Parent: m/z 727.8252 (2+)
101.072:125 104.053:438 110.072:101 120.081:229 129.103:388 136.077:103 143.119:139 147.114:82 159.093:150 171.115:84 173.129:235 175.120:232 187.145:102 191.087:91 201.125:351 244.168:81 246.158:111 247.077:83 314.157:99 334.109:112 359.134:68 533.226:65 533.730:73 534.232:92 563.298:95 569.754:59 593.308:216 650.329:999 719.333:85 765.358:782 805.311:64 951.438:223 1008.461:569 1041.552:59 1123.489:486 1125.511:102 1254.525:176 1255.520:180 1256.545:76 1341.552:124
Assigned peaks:
immonium M 104.05
immonium Y 136.08
immonium W 159.09
a2 173.13
y1 175.12
b2 201.13
y2 246.16
MD internal 247.08
b3-H2O 314.16
SMD internal 334.11
DGW internal 359.13
y5 593.31
y6 650.33
y7 765.36
y8 951.44
y9 1008.46
y10 1123.49
y11 1254.53
y11 iso1 1255.52
y12 1341.55
What it could be:
#1 LSMDGWDGPSYAR (near certain, 99%)
Modified residues: none
Formula: C63H91N17O21S
Precursor error: +4.3 ppm
Share of listed intensity explained: 72%
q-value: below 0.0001
Source protein: Radical SAM protein (C3Y92_20420, A0A4P6I683)
Protein positions: 140-152
Precursor neutral mass: 1453.636 Da

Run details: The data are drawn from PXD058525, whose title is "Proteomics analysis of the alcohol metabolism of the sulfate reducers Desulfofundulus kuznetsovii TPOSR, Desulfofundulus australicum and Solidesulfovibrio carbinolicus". Sample conditions: material: cells; genotype: wild type; treatment: electron donor: methanol; dose: 20 mM; medium: sulfate basal medium with cobalt and vitamin B12; time: mid-exponential phase. The proteins had been digested by trypsin. These are HCD spectra acquired on Orbitrap Exploris 480.